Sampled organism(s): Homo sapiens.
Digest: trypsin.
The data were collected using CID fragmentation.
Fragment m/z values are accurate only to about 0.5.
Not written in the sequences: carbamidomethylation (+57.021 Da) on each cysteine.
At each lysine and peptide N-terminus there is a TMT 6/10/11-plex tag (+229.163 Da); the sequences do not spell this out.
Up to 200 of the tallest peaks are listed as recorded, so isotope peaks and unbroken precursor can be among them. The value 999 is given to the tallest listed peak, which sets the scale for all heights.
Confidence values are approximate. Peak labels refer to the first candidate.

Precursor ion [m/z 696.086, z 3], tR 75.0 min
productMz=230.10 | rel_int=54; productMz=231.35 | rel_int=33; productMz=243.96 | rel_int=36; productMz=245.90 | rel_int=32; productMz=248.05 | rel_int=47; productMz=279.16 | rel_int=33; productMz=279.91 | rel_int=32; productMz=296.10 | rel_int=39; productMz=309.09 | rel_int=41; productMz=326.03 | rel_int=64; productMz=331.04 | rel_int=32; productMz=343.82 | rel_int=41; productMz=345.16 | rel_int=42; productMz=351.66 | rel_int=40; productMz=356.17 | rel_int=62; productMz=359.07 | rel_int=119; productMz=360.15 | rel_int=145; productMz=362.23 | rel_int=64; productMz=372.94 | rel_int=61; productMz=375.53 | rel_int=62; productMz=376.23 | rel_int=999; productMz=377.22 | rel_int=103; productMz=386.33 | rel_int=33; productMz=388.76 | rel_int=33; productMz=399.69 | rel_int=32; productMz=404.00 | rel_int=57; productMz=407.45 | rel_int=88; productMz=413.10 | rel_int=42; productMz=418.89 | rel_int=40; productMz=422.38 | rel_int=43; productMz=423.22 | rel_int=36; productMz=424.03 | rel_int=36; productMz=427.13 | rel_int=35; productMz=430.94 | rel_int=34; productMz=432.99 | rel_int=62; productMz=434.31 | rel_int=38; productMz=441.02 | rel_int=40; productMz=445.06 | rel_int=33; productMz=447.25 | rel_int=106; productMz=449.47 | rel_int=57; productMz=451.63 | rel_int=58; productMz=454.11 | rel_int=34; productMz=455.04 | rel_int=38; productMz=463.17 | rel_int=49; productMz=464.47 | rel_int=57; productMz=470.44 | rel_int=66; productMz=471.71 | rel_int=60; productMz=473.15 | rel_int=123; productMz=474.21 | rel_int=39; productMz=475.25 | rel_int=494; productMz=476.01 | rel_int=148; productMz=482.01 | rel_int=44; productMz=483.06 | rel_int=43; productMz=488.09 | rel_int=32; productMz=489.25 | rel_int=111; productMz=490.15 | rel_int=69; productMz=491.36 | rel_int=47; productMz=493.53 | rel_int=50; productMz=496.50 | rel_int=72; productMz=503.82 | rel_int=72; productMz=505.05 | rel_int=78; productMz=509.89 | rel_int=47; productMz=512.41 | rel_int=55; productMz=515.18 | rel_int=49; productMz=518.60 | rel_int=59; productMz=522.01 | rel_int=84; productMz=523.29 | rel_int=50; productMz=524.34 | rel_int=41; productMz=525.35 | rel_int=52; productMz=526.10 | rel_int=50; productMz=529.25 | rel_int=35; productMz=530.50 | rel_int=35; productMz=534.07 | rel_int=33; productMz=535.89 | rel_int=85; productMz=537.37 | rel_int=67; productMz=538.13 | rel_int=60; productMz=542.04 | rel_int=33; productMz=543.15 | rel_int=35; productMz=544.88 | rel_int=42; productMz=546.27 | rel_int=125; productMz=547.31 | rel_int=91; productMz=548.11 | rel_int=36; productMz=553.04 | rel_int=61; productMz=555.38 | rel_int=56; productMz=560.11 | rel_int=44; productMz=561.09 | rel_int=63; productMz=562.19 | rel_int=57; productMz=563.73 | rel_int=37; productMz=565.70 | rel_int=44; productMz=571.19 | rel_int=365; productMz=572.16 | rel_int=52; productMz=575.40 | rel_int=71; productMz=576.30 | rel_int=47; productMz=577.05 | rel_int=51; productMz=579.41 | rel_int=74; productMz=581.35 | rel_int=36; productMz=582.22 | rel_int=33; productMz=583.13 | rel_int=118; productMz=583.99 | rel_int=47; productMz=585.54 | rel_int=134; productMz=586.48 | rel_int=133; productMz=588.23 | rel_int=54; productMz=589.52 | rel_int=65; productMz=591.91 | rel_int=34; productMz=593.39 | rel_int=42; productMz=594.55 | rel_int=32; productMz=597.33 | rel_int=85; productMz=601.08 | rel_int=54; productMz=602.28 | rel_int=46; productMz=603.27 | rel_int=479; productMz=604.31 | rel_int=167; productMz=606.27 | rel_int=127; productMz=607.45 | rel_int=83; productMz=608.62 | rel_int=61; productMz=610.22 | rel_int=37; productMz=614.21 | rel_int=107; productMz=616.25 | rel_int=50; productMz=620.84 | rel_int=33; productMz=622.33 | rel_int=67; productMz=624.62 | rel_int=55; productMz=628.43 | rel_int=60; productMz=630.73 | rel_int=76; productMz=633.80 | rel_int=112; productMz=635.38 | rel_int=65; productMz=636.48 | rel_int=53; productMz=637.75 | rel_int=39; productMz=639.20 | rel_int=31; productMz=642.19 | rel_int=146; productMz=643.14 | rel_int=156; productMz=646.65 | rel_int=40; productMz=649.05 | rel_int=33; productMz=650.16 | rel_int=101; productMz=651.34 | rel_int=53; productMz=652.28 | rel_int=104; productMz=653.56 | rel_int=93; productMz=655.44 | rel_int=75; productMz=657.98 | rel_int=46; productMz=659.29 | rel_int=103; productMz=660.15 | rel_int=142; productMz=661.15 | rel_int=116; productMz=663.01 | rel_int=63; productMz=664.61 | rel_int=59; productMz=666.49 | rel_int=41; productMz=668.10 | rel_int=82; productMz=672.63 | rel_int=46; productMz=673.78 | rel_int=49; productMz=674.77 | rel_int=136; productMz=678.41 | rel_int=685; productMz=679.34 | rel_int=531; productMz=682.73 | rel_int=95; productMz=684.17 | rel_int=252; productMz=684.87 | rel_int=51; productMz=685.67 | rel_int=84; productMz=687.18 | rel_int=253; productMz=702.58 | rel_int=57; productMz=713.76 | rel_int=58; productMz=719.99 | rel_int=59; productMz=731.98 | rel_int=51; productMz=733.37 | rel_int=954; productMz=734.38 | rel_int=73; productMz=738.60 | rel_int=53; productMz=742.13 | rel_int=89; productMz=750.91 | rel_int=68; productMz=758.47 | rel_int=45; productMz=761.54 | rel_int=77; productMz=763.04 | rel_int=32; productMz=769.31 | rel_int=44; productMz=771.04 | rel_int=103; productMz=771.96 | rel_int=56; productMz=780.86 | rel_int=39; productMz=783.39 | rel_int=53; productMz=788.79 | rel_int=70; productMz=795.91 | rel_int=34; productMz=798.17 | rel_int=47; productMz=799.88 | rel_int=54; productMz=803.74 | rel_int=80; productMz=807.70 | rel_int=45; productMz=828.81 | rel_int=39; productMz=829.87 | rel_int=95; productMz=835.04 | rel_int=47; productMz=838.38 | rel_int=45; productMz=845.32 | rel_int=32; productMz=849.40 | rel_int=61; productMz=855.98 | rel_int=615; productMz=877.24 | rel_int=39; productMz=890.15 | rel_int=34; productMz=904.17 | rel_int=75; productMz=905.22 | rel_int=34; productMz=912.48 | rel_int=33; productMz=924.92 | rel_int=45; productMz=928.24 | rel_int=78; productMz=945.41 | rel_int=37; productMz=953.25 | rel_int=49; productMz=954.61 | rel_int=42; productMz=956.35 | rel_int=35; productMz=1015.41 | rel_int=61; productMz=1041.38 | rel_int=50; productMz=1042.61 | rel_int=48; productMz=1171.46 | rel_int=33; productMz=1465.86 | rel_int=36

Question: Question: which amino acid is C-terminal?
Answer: Lysine (K)

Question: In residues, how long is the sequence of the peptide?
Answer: Residues: 14.

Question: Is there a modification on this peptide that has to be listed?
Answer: No reportable modification.

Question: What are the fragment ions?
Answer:
ion	m/z
y1	376.23
y2	475.25
y3	603.27
y10 2+	685.67
b1	359.07
b9 2+	642.19
b13 2+	855.98
b11-H2O 2+	733.37
y1 isotope	377.22
y3 isotope	604.31

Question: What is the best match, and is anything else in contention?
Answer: EIDEIVIELTVQVK
Reliability: confident, 99%

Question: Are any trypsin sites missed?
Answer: Zero missed sites.

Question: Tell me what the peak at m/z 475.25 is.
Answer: m/z 475.25 represents y2, namely the last 2 residues (VK), charge 1+.

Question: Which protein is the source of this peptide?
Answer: Junctional adhesion molecule C (JAM3, Q9BX67), residues 125 to 138.